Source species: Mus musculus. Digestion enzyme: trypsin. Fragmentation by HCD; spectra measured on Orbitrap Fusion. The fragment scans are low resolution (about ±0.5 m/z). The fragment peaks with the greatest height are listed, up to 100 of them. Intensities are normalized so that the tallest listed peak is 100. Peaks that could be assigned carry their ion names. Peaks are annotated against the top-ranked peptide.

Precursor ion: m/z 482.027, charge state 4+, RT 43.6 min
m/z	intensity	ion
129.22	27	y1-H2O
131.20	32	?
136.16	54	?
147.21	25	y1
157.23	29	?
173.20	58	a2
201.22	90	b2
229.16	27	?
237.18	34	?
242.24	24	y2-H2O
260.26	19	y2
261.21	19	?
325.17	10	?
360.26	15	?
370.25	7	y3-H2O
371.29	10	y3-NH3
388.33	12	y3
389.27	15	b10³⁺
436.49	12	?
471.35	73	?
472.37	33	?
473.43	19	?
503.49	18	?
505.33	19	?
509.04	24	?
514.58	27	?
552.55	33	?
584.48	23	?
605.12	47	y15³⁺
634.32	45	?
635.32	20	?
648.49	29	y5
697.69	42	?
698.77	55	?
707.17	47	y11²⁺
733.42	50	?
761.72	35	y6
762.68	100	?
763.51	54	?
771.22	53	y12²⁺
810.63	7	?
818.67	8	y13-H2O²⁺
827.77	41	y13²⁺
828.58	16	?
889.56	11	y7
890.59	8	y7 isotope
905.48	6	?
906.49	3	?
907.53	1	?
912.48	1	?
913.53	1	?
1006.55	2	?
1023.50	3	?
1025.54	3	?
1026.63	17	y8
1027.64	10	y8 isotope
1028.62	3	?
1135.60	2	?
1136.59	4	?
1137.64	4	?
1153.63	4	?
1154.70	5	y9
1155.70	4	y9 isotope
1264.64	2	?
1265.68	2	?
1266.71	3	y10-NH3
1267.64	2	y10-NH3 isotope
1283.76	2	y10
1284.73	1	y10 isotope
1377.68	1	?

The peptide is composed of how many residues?
16 residues long.

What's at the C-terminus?
The residue is lysine (K).

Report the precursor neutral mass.
With 1.00728 as the proton mass, (m/z − 1.00728) × 4 = 1924.079 Da.

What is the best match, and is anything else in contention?
LSALQEEKHQLFLQLK
How sure: 99%